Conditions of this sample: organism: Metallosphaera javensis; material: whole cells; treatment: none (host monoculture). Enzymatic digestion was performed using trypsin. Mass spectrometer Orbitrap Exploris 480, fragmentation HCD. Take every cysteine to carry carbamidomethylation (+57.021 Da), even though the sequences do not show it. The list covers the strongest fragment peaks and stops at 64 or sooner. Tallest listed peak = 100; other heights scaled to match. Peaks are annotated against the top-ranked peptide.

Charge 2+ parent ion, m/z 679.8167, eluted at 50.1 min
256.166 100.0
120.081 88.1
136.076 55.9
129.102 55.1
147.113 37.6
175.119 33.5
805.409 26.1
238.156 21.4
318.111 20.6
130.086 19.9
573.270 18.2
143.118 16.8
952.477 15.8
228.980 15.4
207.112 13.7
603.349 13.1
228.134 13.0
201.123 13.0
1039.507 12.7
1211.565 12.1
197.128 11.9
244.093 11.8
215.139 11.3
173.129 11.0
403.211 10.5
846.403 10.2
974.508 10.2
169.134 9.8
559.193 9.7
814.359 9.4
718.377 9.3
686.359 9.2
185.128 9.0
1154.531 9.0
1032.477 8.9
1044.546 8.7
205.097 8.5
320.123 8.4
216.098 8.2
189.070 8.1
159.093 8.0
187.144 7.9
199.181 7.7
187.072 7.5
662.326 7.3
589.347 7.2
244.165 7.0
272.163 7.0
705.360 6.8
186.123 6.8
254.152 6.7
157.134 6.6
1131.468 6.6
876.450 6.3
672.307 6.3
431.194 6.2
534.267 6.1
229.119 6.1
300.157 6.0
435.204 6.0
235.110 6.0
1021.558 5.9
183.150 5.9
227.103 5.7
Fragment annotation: 120.081 -> F immonium; 175.119 -> y1; 205.097 -> b2; 320.123 -> b3; 403.211 -> y7++; 603.349 -> y5; 718.377 -> y6; 805.409 -> y7; 952.477 -> y8; 1039.507 -> y9; 1154.531 -> y10; 1211.565 -> y11
Ranking: {"FGDSFSDSLVER": "secure"}
Modified residues: none; Elemental formula: C59H87N15O22; Calculated mass: 1357.6150 Da; Mass error: +2.8 ppm; Order not fixed by the main ion series: S8-E11